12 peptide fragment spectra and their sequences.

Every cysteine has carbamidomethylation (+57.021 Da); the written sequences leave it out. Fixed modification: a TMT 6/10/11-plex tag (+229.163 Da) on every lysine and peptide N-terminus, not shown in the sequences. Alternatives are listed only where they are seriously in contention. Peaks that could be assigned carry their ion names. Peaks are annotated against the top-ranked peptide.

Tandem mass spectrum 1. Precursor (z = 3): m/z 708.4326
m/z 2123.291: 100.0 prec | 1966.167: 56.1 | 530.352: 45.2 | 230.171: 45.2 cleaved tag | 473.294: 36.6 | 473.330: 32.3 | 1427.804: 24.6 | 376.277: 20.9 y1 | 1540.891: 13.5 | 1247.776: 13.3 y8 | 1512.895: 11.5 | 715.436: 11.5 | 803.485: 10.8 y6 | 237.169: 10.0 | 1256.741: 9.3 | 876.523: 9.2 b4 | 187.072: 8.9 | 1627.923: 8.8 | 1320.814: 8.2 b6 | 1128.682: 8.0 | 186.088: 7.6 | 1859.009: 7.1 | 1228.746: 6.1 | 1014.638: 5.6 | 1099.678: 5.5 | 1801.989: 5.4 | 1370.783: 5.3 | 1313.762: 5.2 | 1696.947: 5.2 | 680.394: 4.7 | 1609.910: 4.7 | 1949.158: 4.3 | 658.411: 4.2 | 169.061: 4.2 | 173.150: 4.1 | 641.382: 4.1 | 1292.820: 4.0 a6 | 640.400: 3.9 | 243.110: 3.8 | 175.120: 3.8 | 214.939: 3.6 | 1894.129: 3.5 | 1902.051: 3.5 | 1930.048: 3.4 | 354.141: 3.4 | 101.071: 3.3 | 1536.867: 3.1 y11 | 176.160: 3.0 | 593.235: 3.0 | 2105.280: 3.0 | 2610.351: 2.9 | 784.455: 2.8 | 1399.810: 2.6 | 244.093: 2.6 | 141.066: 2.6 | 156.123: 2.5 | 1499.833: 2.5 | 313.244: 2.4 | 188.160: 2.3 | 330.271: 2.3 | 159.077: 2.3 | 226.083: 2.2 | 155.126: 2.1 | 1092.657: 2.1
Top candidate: KSSDSKPGVSSK (90%)
Molecular formula: C81[13C]16H167N19[15N]4O28
Monoisotopic mass: 2122.2769 Da
Measured neutral mass: 2122.276 Da

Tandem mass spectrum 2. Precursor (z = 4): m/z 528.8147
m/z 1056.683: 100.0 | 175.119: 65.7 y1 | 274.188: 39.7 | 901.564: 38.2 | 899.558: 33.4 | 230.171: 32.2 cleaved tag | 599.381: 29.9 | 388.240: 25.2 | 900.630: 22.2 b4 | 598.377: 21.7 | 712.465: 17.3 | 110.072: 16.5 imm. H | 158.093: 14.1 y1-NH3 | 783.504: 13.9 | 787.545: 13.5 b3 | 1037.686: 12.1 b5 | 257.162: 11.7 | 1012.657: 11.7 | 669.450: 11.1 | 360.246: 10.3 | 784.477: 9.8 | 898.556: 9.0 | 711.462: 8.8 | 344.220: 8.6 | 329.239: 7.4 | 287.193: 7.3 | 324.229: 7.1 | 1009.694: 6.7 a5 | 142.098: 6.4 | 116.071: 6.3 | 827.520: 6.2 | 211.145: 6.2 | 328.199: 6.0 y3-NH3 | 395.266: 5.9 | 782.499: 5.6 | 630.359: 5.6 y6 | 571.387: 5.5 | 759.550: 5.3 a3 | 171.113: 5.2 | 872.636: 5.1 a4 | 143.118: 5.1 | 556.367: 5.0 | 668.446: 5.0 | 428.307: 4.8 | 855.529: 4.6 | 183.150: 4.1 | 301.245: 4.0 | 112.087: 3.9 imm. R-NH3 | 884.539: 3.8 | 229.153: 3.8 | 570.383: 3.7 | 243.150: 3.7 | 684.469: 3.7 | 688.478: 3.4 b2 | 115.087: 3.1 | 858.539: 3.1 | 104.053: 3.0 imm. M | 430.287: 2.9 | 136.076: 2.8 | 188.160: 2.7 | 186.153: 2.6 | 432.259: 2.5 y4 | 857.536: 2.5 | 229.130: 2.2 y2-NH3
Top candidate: TKVLHMSLNPTSVAR (99%)
Molecular formula: C87[13C]8H164N24[15N]2O25S
Monoisotopic mass: 2111.2291 Da
Measured neutral mass: 2111.230 Da

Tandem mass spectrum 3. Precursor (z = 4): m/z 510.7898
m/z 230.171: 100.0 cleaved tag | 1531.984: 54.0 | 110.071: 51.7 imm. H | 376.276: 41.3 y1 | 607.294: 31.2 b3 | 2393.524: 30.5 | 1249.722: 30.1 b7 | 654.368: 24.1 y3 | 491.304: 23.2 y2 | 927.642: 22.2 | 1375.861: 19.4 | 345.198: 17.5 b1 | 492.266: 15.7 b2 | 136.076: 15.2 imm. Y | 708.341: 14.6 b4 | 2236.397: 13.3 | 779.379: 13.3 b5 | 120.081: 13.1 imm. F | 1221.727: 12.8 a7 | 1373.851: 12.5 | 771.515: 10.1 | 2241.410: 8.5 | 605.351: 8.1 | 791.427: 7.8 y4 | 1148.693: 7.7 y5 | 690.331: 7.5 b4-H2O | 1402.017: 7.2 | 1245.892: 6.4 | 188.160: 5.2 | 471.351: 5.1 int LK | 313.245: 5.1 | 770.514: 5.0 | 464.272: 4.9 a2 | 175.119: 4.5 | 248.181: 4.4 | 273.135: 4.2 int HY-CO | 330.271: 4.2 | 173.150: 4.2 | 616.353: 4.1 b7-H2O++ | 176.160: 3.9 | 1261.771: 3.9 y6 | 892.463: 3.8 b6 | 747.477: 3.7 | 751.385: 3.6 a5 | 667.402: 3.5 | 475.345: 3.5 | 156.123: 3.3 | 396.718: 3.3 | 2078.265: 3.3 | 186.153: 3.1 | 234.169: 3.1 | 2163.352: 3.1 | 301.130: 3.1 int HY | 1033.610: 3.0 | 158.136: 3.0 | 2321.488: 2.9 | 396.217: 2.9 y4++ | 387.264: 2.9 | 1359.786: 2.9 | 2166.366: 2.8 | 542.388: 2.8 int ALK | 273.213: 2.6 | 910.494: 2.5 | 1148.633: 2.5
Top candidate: DFDTALKHYDK (99%)
Molecular formula: C85[13C]12H149N18[15N]3O26
Monoisotopic mass: 2039.1296 Da
Measured neutral mass: 2039.130 Da

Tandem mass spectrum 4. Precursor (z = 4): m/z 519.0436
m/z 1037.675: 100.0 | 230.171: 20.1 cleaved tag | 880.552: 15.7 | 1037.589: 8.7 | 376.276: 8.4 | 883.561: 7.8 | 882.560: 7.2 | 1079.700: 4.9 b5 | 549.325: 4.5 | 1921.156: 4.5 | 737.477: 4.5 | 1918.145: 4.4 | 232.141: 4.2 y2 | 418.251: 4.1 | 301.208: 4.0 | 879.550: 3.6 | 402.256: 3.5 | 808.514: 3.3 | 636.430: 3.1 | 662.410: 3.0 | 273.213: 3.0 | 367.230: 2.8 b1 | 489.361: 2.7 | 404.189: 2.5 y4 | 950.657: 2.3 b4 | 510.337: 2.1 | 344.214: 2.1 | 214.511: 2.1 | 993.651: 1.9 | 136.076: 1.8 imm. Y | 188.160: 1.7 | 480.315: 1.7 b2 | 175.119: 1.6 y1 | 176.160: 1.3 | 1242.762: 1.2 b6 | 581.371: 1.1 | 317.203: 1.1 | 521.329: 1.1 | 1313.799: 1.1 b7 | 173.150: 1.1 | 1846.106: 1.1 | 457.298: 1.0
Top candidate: HIIKEYAENIGDGR (90%)
Molecular formula: C86[13C]8H151N23[15N]2O27
Monoisotopic mass: 2072.1420 Da
Measured neutral mass: 2072.145 Da

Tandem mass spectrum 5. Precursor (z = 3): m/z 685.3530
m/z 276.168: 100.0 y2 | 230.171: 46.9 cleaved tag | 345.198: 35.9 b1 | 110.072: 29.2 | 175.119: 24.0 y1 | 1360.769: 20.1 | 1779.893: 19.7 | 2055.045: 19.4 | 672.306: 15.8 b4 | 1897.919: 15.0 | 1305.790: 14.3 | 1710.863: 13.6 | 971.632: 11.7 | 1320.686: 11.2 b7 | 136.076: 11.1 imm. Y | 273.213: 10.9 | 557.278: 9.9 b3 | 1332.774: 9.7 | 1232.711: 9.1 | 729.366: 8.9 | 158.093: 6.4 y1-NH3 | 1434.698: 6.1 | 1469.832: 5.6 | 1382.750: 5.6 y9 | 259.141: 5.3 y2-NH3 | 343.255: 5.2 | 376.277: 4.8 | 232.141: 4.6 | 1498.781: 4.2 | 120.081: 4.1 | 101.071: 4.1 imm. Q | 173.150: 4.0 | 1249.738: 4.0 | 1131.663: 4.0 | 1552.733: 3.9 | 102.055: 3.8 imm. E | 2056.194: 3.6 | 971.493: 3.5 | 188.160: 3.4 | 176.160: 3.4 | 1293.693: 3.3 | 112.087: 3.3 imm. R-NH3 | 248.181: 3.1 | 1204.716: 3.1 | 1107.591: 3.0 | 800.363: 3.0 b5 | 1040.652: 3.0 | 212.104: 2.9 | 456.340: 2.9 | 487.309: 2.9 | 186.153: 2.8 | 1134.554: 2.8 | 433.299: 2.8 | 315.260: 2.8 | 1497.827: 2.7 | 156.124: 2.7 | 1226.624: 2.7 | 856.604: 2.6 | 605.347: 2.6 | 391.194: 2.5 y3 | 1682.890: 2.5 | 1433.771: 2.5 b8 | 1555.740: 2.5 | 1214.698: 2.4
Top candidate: DPDDQYKLTEDTR (99%)
Molecular formula: C82[13C]8H142N20[15N]2O32
Monoisotopic mass: 2053.0370 Da
Measured neutral mass: 2053.037 Da

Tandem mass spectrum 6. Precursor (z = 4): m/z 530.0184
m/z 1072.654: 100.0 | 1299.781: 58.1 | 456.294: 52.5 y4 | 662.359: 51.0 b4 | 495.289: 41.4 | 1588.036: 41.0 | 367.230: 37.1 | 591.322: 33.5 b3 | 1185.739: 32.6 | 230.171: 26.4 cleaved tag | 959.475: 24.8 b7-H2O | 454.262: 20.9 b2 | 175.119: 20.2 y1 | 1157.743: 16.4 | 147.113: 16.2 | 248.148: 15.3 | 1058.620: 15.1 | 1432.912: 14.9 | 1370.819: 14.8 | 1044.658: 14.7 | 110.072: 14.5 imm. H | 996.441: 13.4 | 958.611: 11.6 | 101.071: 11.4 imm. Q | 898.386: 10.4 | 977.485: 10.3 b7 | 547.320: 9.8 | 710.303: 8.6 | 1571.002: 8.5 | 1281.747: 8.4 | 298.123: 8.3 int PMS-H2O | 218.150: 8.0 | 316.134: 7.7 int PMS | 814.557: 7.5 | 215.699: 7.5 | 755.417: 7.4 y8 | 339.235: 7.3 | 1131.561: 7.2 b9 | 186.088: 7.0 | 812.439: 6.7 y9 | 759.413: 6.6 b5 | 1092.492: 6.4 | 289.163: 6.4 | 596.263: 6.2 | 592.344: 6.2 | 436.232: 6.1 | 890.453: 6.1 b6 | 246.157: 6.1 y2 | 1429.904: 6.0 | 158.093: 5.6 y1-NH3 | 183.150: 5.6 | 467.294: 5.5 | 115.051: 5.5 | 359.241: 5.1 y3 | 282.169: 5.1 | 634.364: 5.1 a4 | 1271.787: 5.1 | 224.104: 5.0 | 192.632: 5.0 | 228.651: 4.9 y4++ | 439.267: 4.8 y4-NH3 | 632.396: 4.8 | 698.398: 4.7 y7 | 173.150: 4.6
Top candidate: SHHAPMSPGSSGGGGQPLAR (99%)
Molecular formula: C85[13C]4H142N29[15N]O28S
Monoisotopic mass: 2116.0435 Da
Measured neutral mass: 2116.044 Da

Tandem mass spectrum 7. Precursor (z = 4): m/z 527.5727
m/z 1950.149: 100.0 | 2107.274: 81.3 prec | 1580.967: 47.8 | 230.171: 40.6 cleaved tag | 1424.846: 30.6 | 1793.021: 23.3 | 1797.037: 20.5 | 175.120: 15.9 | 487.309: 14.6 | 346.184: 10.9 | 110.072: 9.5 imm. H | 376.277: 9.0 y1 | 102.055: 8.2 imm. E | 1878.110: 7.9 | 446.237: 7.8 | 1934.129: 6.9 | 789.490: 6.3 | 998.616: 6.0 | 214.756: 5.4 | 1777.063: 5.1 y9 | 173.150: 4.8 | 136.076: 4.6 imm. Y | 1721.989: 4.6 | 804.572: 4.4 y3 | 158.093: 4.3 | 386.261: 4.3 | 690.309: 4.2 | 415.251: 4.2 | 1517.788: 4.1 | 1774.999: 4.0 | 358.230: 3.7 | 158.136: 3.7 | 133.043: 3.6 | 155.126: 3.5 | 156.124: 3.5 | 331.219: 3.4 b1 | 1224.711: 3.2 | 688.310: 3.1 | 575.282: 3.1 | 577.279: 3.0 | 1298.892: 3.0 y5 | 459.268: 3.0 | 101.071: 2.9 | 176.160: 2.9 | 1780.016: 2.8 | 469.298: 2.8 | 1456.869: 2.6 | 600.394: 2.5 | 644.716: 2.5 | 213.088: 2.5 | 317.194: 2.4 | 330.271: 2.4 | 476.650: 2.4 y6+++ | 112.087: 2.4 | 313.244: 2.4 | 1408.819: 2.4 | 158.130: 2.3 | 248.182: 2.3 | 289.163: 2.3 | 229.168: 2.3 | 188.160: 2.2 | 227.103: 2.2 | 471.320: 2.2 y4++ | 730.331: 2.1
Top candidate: TYGEEKHAKK (90%)
Molecular formula: C84[13C]16H163N19[15N]4O25
Monoisotopic mass: 2106.2609 Da
Measured neutral mass: 2106.262 Da

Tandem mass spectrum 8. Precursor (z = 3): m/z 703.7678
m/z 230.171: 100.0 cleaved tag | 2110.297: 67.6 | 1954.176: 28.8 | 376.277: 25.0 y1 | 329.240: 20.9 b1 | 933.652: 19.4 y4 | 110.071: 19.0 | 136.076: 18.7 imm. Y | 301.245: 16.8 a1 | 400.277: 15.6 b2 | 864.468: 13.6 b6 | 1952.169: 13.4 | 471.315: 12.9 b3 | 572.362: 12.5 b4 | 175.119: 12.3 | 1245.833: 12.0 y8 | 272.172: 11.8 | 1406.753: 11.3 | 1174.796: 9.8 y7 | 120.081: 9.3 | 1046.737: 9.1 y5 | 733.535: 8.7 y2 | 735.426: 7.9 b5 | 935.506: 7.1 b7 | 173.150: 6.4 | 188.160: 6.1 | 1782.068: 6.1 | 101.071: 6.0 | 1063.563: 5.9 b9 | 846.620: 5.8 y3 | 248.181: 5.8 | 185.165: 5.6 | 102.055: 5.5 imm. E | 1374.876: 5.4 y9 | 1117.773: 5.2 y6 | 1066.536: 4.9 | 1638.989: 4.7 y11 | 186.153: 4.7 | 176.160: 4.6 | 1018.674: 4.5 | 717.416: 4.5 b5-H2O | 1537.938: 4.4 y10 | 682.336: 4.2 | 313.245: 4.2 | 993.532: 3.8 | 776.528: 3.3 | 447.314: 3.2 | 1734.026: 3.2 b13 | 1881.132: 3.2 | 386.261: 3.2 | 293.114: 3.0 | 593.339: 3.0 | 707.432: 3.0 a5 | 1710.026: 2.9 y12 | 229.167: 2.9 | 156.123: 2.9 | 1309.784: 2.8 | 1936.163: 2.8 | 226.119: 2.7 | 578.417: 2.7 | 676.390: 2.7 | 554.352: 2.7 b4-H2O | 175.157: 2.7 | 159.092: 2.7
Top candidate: VAATYEAGALSLKK (99%)
Molecular formula: C88[13C]12H168N19[15N]3O26
Monoisotopic mass: 2108.2814 Da
Measured neutral mass: 2108.282 Da

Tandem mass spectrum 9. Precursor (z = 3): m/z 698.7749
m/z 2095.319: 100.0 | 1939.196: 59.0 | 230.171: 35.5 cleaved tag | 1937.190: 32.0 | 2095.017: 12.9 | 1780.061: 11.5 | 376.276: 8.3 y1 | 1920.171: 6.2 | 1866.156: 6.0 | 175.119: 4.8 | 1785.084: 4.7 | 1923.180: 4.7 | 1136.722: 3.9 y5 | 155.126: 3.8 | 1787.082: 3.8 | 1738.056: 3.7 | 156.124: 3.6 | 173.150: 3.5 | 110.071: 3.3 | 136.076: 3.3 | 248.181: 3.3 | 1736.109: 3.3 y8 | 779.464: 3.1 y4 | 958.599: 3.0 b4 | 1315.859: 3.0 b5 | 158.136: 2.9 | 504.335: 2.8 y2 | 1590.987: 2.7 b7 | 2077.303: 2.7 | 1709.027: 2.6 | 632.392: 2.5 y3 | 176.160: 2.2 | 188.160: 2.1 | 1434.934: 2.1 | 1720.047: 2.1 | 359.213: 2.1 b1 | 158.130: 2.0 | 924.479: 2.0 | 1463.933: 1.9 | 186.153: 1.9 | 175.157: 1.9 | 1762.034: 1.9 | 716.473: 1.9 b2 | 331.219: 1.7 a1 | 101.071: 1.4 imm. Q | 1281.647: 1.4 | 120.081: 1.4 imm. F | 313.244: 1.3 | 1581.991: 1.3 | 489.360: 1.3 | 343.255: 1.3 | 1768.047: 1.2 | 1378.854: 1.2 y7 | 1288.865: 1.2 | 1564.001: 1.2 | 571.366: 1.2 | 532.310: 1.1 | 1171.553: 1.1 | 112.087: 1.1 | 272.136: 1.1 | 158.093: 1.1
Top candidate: EKLEKFQQK (90%)
Molecular formula: C85[13C]16H168N18[15N]4O24
Monoisotopic mass: 2093.3020 Da
Measured neutral mass: 2093.303 Da

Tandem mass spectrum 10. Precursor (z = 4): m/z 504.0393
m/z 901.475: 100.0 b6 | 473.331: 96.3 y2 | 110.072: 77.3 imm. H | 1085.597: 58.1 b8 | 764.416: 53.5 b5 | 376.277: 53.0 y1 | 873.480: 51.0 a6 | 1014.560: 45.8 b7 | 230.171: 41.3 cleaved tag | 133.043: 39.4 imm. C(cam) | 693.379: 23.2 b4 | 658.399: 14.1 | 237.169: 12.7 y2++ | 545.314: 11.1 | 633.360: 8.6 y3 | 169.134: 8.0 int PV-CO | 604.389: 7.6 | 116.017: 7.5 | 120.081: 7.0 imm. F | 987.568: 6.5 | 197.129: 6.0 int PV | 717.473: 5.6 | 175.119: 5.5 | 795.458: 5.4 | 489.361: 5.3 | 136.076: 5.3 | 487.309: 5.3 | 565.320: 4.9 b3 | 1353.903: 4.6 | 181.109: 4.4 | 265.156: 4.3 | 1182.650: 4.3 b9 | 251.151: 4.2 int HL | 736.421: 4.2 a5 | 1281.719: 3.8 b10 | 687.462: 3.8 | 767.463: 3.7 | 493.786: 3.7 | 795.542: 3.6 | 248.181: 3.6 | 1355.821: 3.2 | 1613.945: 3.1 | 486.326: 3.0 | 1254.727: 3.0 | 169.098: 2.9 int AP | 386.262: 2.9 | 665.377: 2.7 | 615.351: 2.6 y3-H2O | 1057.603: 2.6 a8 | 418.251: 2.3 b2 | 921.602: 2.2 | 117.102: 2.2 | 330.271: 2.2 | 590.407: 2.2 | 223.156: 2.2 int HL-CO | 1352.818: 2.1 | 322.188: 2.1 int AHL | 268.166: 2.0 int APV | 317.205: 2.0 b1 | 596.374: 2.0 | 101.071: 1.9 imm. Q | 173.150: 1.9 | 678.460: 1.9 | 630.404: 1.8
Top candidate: STFQAHLAPVVCPK (99%)
Molecular formula: C86[13C]8H151N21[15N]2O23S
Monoisotopic mass: 2012.1283 Da
Measured neutral mass: 2012.128 Da

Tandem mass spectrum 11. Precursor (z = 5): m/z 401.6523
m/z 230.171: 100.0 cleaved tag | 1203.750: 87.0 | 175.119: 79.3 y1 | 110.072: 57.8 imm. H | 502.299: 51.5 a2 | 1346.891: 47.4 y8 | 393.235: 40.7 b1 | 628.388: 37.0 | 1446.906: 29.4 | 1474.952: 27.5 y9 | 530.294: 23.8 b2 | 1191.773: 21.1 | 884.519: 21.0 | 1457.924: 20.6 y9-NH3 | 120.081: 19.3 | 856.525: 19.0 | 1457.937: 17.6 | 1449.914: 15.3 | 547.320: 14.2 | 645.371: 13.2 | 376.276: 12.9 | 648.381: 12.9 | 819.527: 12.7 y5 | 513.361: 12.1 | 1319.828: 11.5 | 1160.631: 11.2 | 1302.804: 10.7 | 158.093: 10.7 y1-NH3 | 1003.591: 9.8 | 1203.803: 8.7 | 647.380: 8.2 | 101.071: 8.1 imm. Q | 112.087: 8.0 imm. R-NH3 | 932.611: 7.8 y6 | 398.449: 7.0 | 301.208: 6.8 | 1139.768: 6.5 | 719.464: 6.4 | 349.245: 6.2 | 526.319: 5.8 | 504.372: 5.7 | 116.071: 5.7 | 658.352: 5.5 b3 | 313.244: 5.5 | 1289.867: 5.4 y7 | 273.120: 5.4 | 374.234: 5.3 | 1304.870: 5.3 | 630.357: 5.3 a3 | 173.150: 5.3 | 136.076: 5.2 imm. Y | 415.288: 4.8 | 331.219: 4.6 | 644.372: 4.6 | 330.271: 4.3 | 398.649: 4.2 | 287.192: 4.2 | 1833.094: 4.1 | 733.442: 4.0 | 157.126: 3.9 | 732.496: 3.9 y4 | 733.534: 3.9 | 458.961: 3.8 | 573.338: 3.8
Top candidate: YHQGKISSLKR (99%)
Molecular formula: C82[13C]12H157N22[15N]3O22
Monoisotopic mass: 2003.2249 Da
Measured neutral mass: 2003.225 Da

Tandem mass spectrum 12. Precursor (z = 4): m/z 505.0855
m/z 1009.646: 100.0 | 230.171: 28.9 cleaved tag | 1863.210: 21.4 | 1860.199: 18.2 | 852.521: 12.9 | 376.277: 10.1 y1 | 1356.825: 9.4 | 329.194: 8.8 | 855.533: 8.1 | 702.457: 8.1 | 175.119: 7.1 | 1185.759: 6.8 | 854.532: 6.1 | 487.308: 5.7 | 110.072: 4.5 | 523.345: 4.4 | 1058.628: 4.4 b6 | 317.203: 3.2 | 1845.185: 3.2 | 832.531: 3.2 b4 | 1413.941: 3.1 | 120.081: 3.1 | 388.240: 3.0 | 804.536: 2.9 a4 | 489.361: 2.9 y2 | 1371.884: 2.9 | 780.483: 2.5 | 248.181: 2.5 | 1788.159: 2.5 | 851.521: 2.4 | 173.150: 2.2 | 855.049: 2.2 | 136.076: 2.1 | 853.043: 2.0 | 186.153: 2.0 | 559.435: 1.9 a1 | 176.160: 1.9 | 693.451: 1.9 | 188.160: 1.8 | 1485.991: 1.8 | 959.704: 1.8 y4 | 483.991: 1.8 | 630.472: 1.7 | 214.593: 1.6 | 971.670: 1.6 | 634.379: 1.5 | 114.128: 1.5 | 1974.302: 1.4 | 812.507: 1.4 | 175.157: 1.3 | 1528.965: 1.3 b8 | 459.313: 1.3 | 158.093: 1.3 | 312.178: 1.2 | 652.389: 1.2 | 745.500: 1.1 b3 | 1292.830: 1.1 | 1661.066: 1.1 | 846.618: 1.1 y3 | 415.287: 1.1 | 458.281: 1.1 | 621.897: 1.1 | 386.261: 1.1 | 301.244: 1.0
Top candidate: KTGSPEIKLK (90%)
Molecular formula: C81[13C]16H169N17[15N]4O23
Monoisotopic mass: 2016.3118 Da
Measured neutral mass: 2016.313 Da

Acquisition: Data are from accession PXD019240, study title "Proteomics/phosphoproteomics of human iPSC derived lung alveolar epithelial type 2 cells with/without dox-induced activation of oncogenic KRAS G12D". This one is from Homo sapiens. Digestion enzyme: trypsin. Mass spectrometer: Q Exactive HF-X. Peaks come from MaxQuant's processed lists, in which most multiply charged fragments are given as 1+.